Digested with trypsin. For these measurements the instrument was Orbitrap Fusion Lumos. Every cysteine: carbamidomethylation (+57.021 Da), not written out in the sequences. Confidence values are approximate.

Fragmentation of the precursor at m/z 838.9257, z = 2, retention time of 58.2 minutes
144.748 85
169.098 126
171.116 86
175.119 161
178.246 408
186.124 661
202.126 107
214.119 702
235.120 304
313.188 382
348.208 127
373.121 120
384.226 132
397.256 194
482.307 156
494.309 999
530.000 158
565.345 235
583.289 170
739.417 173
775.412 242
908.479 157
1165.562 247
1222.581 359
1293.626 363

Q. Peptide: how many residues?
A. Number of residues: 16.

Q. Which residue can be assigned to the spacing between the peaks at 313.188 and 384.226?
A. The spacing comes out at 71.038. That corresponds to alanine (A), residue mass 71.037.

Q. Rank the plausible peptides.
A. NVVAAGPCDEVAPHLK
Conf.: high, 99%

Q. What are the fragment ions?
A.
169.098,int. AP
186.124,a2
214.119,b2
235.120,int. PH
313.188,b3
373.121,int. PCD
384.226,b4
397.256,y3
494.309,y4
565.345,y5
583.289,y10(2+)
908.479,y8
1165.562,y10
1222.581,y11
1293.626,y12

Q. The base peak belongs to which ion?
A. m/z 494.309 is y4: the last 4 residues (PHLK), charge 1+.

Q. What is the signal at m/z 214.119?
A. The m/z 214.119 peak is b2, meaning the first 2 residues (NV), charge 1+.